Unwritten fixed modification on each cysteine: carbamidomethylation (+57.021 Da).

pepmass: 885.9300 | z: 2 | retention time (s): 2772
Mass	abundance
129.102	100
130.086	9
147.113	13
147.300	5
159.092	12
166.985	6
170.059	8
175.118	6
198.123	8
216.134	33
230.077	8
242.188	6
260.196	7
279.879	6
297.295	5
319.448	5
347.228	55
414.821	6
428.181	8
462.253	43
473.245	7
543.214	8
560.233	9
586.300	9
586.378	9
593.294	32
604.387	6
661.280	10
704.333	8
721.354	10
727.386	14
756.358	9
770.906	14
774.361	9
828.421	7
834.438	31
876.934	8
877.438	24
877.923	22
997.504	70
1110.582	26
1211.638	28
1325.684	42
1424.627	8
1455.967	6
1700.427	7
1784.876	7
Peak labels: 147.113: y(1) +K, 260.196: y(2) +L, 347.228: y(3) +S, 462.253: y(4) +N[+0.9840], 593.294: y(5) +M, 721.354: y(6) +Q, 834.438: y(7) +L, 997.504: y(8) +Y, 1110.582: y(9) +L, 1211.638: y(10) +T, 1325.684: y(11) +N, 727.386: y(12)^2 +K, 770.906: y(13)^2 +S, 828.421: y(14)^2 +D, 560.233: b(5), 661.280: b(6) +T, 774.361: b(7) +L, 1424.627: b(12), 129.102: y(1)-H2O, 130.086: y(1)-NH3, 242.188: y(2)-H2O, 704.333: y(6)-NH3, 428.181: b(4)-H2O, 543.214: b(5)-NH3, 756.358: b(7)-H2O, 876.934: prec-H2O^2, 198.123: internal-SK-H2O, 216.134: internal-SK
Likeliest peptide: DDSKNTLYLQMN[+0.9840]SLK
Est. probability: 99%
Next best: none close
Elemental formula: C75H123N19O28S; Theoretical neutral mass: 1769.8506 Da; Precursor mass error: -2.9 ppm; Intensity explained: 79%; Cleavages seen: 14 of 14

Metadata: Material from Homo sapiens was analysed. Recorded for this sample: material: serum antibodies; clinical group: pemphigus; extract: desmoglein affinity column unbound fraction; method: LC-MS/MS, Q Exactive Plus. The enzyme used for digestion was trypsin. Note that fragmentation was by HCD.